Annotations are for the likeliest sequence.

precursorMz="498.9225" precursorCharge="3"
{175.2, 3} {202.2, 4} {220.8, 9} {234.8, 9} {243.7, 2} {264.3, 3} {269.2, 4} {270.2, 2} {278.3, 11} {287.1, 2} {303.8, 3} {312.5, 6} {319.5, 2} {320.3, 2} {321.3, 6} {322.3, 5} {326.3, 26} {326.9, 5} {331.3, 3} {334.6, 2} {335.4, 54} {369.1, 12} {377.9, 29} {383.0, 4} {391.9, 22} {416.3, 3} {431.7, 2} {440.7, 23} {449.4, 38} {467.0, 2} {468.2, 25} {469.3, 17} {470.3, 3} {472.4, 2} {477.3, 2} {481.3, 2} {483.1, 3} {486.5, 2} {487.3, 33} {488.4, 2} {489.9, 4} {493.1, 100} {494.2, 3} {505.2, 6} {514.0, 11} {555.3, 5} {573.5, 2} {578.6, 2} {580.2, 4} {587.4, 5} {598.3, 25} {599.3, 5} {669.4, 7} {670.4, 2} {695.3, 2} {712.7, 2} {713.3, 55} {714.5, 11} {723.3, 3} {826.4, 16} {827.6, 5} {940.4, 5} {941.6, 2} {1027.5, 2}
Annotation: y_1 +R = 175.2, y_3 +FF = 469.3, y_4 +E = 598.3, y_5 +D = 713.3, y_6 +I = 826.4, y_7 +N = 940.4, y_8 +S = 1027.5, b_1 +[TMT6plex]-T = 331.3, b_2 +H = 468.2, b_2++ = 234.8, b_3 +S = 555.3, b_3++ = 278.3, b_4 +N = 669.4, b_4++ = 335.4, b_5++ +I = 391.9, b_6++ +D = 449.4, b_7++ +E = 514.0, b_8++ +F = 587.4, y_4-H2O = 580.2, y_5-H2O = 695.3, b_4-H2O++ = 326.3, b_6-NH3++ or b_6-H2O++ = 440.7, parent-H2O+++ = 493.1, y_3 isotope = 470.3, y_4 isotope = 599.3, b_4 isotope = 670.4, y_5 isotope = 714.5, y_6 isotope = 827.6, y_7 isotope = 941.6
Ranking:
* [TMT6plex]-THSNIDEFFR | 99%
Molecular formula: C64[13C]4H100N17[15N]O20; Matched intensity: 74%; Backbone bonds with an ion: 9 of 9; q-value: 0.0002; From protein: EIF5-mimic protein (PAPYR_8504, A0ABQ8UFZ7); Protein positions: 43-52; Species: Paratrimastix pyriformis; Precursor neutral mass: 1493.746 Da; Order not shown by the fragments: none

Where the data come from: The biological source of the sample is Paratrimastix pyriformis. Conditions of this sample: material: cells; tmt channels: differential centrifugation subcellular fractions (LOPIT). Digestion was done with trypsin. Mass spectrometer: Orbitrap Fusion. Fragmentation method: CID. Fragment tolerance: 0.5 m/z.